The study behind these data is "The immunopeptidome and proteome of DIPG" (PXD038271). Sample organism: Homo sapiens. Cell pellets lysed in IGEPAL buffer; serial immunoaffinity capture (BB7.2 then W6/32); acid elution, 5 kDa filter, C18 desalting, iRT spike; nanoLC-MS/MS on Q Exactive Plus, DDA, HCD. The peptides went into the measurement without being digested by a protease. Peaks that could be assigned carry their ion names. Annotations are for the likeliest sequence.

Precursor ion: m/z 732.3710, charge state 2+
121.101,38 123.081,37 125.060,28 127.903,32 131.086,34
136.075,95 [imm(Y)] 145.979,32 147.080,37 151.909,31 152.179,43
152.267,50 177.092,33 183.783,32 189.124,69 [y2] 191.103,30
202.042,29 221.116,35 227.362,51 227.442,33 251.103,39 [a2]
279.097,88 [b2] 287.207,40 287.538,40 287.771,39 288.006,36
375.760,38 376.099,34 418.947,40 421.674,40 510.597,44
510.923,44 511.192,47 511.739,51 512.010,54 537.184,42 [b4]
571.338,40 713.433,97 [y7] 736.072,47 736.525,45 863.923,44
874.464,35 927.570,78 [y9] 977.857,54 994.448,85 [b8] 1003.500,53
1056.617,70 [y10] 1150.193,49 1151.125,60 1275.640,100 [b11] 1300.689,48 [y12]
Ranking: {"YDEETLSRPLAVA": "near certain, 99%"}
Molecular formula: C64H102N16O23; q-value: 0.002; Protein: Sphingomyelin phosphodiesterase (SMPD1, P17405); Protein positions: 469-481; Organism: Homo sapiens